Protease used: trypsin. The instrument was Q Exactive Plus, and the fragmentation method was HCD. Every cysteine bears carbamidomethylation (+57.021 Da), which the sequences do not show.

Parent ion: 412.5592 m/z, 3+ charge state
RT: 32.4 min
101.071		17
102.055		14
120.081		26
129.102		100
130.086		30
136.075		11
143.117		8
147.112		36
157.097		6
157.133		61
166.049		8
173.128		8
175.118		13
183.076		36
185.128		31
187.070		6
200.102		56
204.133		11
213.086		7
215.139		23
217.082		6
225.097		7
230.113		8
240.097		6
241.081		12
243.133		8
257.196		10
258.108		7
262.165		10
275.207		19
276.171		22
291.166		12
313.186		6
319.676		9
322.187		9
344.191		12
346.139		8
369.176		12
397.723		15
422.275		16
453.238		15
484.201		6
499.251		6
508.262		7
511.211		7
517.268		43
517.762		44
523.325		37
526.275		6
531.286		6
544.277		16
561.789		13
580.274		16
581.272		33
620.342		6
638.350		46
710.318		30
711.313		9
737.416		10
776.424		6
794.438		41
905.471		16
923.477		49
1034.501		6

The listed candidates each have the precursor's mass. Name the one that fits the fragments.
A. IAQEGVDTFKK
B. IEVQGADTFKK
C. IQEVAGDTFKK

A, i.e. IAQEGVDTFKK.

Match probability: 99%
Peaks accounted for:
imm. Q: 101.07
imm. E: 102.06
imm. F: 120.08
y1-H2O: 129.10
y1-NH3: 130.09
y1: 147.11
int(GV): 157.10
a2: 157.13
b2: 185.13
int(EG): 187.07
int(AQ): 200.10
int(DT): 217.08
int(QE-CO): 230.11
int(QE-H2O): 240.10
y2-H2O: 257.20
int(QE): 258.11
y4++: 262.17
y2: 275.21
int(FK): 276.17
b3: 313.19
y5++: 319.68
y7++: 397.72
y3: 422.28
y8-H2O++: 453.24
b5: 499.25
y9-H2O++: 517.27
y9-NH3++: 517.76
y4: 523.33
y9++: 526.28
y10++: 561.79
y5-H2O: 620.34
y5: 638.35
y6: 737.42
y7-H2O: 776.42
y7: 794.44
y8-H2O: 905.47
y8: 923.48
y9-NH3: 1034.50